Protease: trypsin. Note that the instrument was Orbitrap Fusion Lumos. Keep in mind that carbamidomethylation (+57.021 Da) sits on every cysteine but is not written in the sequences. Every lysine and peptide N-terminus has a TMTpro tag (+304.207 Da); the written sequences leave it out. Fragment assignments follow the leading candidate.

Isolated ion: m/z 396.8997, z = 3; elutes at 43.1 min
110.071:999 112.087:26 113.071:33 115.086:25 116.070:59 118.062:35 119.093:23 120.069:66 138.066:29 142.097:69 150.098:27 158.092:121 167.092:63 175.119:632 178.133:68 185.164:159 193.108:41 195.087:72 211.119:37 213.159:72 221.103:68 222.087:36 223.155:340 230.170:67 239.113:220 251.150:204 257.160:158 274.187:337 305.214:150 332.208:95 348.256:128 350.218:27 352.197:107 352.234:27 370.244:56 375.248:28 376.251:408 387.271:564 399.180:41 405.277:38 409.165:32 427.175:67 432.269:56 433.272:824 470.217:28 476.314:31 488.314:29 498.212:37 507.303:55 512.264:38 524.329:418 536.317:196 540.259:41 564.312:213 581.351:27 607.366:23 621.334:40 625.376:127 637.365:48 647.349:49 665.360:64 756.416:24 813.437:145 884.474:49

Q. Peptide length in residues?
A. It contains 8 residues.

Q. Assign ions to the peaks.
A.
y1: 175.119
y2: 274.187
y3: 387.271
y4: 524.329
y5: 625.376
y6: 756.416
y7: 813.437
b1: 376.251
b2: 433.272
b3: 564.312
b4: 665.360
y1-NH3: 158.092
y2-NH3: 257.160
y3-NH3: 370.244
y4-NH3: 507.303
y5-H2O: 607.366
b4-H2O: 647.349
a1: 348.256
a2: 405.277
a3: 536.317
a4: 637.365
int. IV-CO: 185.164
int. TH-CO: 211.119
int. IV: 213.159
int. TH-H2O: 221.103
int. HI-CO: 223.155
int. TH: 239.113
int. HI: 251.150
int. HIV: 350.218
int. THI: 352.197
int. GMTH: 427.175
Imm-H: 110.071
Imm-R-NH3: 112.087
intact tag: 305.214

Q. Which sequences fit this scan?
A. AGMTHIVR (firm, 99%)

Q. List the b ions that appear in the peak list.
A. b1, b2, b3 and b4.

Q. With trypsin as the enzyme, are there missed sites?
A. Zero.

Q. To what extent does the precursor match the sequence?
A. Against the calculated m/z of 396.8996, the error is +0.3 ppm.

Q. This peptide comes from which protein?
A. Large ribosomal subunit protein uL3 (Rpl3, P27659), residues 51 to 58.